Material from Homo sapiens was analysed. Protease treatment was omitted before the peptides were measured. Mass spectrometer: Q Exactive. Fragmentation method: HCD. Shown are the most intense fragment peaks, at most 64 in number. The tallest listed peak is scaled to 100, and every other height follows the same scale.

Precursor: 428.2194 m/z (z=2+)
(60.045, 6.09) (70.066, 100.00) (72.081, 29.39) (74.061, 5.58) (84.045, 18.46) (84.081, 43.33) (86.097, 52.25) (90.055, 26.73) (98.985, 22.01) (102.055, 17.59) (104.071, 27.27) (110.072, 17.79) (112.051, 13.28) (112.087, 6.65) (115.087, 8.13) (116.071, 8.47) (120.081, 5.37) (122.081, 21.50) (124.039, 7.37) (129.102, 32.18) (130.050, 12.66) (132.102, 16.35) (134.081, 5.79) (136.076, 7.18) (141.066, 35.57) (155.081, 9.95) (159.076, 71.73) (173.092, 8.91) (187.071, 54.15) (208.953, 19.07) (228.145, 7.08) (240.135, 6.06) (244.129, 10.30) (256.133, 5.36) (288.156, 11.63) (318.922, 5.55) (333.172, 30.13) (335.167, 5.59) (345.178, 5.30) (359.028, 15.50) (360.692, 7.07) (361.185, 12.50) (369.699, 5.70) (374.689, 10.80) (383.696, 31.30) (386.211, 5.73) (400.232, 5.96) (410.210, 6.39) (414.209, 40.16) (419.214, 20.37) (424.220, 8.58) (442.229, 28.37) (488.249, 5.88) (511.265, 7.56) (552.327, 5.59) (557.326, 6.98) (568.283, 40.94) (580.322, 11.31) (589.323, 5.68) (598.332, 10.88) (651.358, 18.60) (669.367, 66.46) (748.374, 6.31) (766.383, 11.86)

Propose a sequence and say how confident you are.
GEARPGPTA (confidence 0.99)

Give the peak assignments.
70.066 immonium P | 74.061 immonium T | 84.045 immonium E-H2O | 90.055 y1 | 102.055 immonium E | 112.087 immonium R-NH3 | 155.081 int(PG) | 159.076 a2 | 173.092 y2-H2O | 187.071 b2 | 228.145 int(AR) | 256.133 b5^2 | 288.156 y3 | 333.172 b7^2 | 345.178 y4 | 374.689 b8-H2O^2 | 383.696 b8^2 | 386.211 a4 | 414.209 b4 | 419.214 precursor-H2O^2 | 424.220 y5-H2O | 442.229 y5 | 511.265 b5 | 568.283 b6 | 580.322 y6-H2O | 598.332 y6 | 651.358 y7-H2O | 669.367 y7 | 748.374 b8-H2O | 766.383 b8

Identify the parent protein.
Sequestosome-1 (SQSTM1, Q13501), residues 214 to 222.